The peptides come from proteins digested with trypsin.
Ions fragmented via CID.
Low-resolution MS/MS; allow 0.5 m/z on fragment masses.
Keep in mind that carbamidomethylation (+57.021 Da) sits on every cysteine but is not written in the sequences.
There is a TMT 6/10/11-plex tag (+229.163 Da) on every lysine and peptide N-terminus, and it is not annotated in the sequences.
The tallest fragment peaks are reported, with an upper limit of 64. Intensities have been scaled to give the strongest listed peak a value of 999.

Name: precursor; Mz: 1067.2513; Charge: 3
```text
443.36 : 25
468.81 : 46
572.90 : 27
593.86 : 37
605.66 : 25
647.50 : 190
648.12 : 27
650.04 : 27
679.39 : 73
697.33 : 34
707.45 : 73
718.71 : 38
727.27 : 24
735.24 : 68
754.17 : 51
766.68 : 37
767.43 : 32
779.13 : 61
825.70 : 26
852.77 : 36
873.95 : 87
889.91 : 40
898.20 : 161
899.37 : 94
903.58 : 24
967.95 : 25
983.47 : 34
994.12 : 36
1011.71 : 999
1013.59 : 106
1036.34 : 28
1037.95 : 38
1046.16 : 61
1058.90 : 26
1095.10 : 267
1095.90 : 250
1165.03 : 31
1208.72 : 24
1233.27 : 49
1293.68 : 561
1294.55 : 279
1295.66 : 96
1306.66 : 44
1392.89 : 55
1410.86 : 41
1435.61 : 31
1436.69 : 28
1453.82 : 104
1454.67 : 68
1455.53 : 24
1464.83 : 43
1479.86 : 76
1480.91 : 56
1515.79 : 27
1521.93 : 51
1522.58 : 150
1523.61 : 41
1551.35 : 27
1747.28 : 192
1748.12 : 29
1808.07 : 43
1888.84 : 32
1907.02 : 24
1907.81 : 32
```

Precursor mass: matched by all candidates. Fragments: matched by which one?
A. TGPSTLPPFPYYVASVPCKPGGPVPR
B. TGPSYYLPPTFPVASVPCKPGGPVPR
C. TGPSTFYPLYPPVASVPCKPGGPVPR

(B)

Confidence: 0.99
Peak assignments: 647.50 = y10++; 679.39 = y7; 707.45 = a5; 735.24 = b5; 873.95 = y15++; 898.20 = b6; 899.37 = b6 13C; 1011.71 = b7; 1095.10 = y19++; 1233.27 = y21++; 1293.68 = y10; 1294.55 = y10 13C; 1306.66 = b10; 1392.89 = y11; 1453.82 = b11; 1454.67 = b11 13C; 1464.83 = b24++; 1479.86 = y12; 1480.91 = y12 13C; 1747.28 = y15; 1748.12 = y15 13C; 1808.07 = b15; 1907.02 = b16